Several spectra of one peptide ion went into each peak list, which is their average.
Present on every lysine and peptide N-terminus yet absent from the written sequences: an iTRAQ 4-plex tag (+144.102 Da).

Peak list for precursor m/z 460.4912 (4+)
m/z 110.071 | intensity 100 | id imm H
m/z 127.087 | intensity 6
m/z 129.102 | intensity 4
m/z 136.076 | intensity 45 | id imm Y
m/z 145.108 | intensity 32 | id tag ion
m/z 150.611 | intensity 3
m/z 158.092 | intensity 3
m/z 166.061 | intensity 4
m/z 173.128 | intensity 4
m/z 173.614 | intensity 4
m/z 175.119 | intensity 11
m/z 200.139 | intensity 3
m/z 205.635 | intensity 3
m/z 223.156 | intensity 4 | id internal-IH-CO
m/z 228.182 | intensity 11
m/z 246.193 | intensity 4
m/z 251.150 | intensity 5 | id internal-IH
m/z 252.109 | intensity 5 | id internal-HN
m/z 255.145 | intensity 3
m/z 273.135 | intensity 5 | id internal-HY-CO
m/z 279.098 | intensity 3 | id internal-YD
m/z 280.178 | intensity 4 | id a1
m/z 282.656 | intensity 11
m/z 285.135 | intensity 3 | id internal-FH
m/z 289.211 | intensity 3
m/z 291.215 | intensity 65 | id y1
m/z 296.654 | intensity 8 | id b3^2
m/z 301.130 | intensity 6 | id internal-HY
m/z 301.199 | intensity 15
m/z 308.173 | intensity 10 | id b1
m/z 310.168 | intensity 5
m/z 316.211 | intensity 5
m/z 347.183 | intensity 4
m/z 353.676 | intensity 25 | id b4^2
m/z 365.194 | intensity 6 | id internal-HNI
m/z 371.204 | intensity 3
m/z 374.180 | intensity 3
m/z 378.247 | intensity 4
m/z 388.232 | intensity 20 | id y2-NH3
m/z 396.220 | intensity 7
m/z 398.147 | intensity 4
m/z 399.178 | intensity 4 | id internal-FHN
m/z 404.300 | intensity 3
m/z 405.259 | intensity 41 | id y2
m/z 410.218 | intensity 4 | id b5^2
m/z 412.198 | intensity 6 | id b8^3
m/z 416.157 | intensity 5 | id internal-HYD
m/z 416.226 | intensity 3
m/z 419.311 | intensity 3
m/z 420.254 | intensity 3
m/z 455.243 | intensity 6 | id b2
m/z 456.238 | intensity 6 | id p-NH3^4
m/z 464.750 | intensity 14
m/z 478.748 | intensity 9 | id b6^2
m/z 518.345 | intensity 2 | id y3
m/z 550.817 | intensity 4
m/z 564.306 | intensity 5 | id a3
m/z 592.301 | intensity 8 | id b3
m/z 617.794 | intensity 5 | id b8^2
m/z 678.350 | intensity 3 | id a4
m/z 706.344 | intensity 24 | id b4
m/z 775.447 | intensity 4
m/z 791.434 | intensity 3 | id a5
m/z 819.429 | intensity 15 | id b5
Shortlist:
#1 YFHNIHYDSLNK (very high, 99%)
Modified residues: only the fixed ones
Molecular formula: C80[13C]6H123N21[15N]2O22
Calculated mass: 1837.9355 Da
Matched intensity: 75%
Backbone bonds with an ion: 10 of 11

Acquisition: The sample analysed here came from Plasmodium falciparum. Peptide fragmentation: HCD.